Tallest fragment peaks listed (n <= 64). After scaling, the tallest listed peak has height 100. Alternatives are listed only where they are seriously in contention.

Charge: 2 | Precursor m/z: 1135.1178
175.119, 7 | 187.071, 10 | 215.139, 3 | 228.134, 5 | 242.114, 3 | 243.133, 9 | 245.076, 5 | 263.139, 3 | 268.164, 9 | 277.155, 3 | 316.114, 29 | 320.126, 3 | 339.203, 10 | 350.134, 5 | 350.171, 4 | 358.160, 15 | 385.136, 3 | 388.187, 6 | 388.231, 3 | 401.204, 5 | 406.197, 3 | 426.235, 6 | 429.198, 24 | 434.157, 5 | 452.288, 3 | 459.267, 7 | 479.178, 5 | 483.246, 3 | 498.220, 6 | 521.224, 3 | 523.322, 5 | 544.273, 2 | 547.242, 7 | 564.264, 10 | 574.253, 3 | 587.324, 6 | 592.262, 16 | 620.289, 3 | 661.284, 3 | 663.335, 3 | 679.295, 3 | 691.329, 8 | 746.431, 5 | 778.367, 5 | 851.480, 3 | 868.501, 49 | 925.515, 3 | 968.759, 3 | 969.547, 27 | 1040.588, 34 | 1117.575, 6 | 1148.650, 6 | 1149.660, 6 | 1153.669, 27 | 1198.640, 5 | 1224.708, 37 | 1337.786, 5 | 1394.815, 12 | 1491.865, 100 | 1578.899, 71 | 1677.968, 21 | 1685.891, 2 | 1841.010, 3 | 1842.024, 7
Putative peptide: ADELYVSPGLALATPALQAAAAR (0.99)
Elemental formula: C101H165N27O32
Theoretical neutral mass: 2268.2114 Da
Mass error: +4.3 ppm
Cleavages seen: 17 of 22
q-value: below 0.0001
Residues the ladder does not order: A1-D2, P15-L17
Peak labels:
y16	1491.865
y17	1578.899
y9	868.501
y13	1224.708
y11	1040.588
b3	316.114
y12	1153.669
y10	969.547
b4	429.198
y18	1677.968
b5	592.262
internal-DEL	358.160
y15	1394.815
internal-PGLA	339.203
a5	564.264
b2	187.071
internal-EL	243.133
internal-PGL	268.164
b6	691.329
y1	175.119
y5	459.267
internal-ELY-H2O	388.187
y6	587.324
y16^2+	746.431
internal-PGLALA	523.322
b7	778.367
internal-DE	245.076
a4	401.204
y14	1337.786
internal-YVS	350.171
internal-LY	277.155
internal-DELY	521.224
internal-PGLAL	452.288
internal-SPG	242.114
y4	388.231
internal-ELY	406.197
y9-NH3	851.480
a6	663.335
b5-H2O	574.253
internal-YV	263.139
internal-EL-CO	215.139

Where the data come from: The enzyme used for digestion was trypsin. Instrument used: Q Exactive.